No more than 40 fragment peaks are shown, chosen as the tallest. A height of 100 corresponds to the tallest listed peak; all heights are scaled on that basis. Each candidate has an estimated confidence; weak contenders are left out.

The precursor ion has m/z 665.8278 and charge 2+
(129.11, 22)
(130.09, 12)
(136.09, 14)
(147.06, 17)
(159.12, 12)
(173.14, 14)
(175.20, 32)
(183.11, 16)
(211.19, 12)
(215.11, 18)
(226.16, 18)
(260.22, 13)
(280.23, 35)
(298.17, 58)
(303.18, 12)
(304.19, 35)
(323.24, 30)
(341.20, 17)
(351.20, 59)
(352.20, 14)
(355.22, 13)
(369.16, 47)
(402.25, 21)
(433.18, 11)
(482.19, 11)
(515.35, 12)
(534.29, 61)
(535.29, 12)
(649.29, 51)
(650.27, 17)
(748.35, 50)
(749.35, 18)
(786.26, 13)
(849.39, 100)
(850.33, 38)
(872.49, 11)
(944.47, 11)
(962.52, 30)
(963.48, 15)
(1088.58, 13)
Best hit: [-17.0265]-QVSALTVDTEER - high, 99%
Mods: cyclisation to pyroglutamate on the N-terminus
Molecular formula: C55H91N15O23
Calculated mass: 1329.6412 Da
Matched intensity: 72%
Backbone bonds with an ion: 10 of 11
Protein match: Eukaryotic translation initiation factor 4 gamma 3 (Eif4g3, Q80XI3)
Position in protein: 771-782
Taxon: Mus musculus
Measured neutral mass: 1329.641 Da
Residues whose order the peaks leave open: Q1-V2
Assignments: 175.20 [y1], 183.11 [a2], 211.19 [b2], 280.23 [b3-H2O], 298.17 [b3], 304.19 [y2], 341.20 [a4], 351.20 [b4-H2O], 369.16 [b4], 433.18 [y3], 482.19 [b5 or y8++], 534.29 [y4], 535.29 [y4 13C], 649.29 [y5], 650.27 [y5 13C], 748.35 [y6], 749.35 [y6 13C], 849.39 [y7], 850.33 [y7 13C], 944.47 [y8-H2O], 962.52 [y8], 963.48 [y8 13C]

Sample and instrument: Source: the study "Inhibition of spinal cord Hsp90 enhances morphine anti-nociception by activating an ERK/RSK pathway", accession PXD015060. Source organism: Mus musculus. Sample conditions: material: spinal cord lysate; extract: SDS-PAGE gel slice, in-gel trypsin digest. MS used: Orbitrap Fusion Lumos. Fragment masses are of low resolution, good to about 0.5 m/z.